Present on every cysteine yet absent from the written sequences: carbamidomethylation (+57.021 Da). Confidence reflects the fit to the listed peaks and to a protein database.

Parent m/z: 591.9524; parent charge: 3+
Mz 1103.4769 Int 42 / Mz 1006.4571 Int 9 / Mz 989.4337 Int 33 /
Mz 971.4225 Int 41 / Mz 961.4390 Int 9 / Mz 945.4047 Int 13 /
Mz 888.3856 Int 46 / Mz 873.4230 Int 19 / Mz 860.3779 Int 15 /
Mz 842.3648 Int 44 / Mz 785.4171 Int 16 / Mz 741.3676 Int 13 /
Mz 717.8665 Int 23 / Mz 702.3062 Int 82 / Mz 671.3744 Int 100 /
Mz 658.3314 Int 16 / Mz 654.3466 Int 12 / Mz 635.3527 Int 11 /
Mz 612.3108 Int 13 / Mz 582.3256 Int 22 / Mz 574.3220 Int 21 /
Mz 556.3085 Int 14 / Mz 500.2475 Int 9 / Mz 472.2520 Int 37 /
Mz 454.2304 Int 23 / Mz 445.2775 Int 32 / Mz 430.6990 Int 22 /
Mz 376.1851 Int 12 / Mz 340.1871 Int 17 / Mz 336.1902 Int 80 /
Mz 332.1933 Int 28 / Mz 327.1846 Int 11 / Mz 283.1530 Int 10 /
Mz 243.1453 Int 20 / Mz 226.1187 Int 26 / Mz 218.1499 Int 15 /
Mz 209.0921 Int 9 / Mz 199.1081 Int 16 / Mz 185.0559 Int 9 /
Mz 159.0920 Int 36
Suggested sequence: DDIRSDWTNPEINKA
Match confidence: secure
Also possible: none found
Chemical formula: C75H116N22O28 | Calculated monoisotopic mass: 1772.8329 Da | Precursor mass error: +1.4 ppm | Share of listed intensity explained: 73%
What each peak is: 671.3744 y6+ | 702.3062 b6+ | 336.1902 y6++ | 888.3856 b7+ | 1103.4769 b9+ | 971.4225 b8-H2O+ | 472.2520 a4+ | 159.0920 imm. W | 989.4337 b8+ | 445.2775 y4+ | 332.1933 y3+ | 454.2304 int NPEI | 582.3256 int PEINK | 574.3220 y5+ | 243.1453 int NK | 340.1871 int PEI | 785.4171 y7+ | 218.1499 y2+ | 556.3085 y5-H2O+ | 654.3466 y6-NH3+ | 327.1846 y6-H2O++ | 961.4390 a8+ | 500.2475 b4+

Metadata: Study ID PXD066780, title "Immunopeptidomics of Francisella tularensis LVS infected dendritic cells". The study identifies MHC class II peptides from Francisella tularensis presented by mouse bone marrow-derived dendritic cells infected with the LVS strain or its dsbA deletion mutant, with lipopolysaccharide-stimulated uninfected cells as controls. It also compares the proteomes of in vitro cultured LVS and LVS dsbA mutant bacteria by label-free quantitation. The peptides went into the measurement without being digested by a protease. Mass spectrometer: Q Exactive.